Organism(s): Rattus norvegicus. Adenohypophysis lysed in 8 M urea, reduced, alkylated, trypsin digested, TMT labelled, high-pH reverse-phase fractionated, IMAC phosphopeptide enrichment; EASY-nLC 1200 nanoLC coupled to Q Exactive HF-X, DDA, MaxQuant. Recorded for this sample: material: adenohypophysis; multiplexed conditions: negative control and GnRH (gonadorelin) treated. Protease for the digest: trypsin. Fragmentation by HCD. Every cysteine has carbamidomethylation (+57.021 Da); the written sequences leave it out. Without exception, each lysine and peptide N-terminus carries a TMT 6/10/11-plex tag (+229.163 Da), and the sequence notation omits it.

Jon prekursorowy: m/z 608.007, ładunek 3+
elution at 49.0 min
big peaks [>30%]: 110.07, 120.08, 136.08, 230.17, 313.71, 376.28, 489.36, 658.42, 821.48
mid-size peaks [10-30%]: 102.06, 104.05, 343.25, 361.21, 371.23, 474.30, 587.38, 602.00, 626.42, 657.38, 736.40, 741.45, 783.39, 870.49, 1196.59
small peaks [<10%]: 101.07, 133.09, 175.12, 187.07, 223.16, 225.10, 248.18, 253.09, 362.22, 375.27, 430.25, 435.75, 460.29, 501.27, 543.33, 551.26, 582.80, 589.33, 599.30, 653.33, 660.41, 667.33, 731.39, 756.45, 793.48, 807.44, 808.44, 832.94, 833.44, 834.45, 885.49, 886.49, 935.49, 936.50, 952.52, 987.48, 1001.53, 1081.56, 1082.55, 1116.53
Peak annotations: 102.06 immonium E | 104.05 immonium M | 110.07 immonium H | 136.08 immonium Y | 225.10 int DH-CO | 230.17 whole tag | 253.09 int DH | 313.71 y3++ | 361.21 b1 | 362.22 y4-H2O++ | 371.23 y4++ | 376.28 y1 | 435.75 y5++ | 474.30 b2 | 489.36 y2 | 501.27 y6++ | 582.80 y7++ | 587.38 b3 | 602.00 parent-H2O+++ | 626.42 y3 | 658.42 b4 | 667.33 b9++ | 741.45 y4 | 793.48 a5 | 821.48 b5 | 870.49 y5 | 952.52 b6 | 1001.53 y6 | 1081.56 b7 | 1196.59 b8
Best hit: MILAYMEDHLK (confidence 99%)
Elemental formula: C77[13C]8H138N16[15N]2O21S2
Monoisotopic mass: 1820.9934 Da
Share of listed intensity explained: 72%
Backbone bonds with an ion: 10 of 10
From protein: Receptor-type tyrosine-protein phosphatase N2 (Ptprn2, Q63475)
Residues: 719-729
Species: Rattus norvegicus
Residues the ladder does not order: none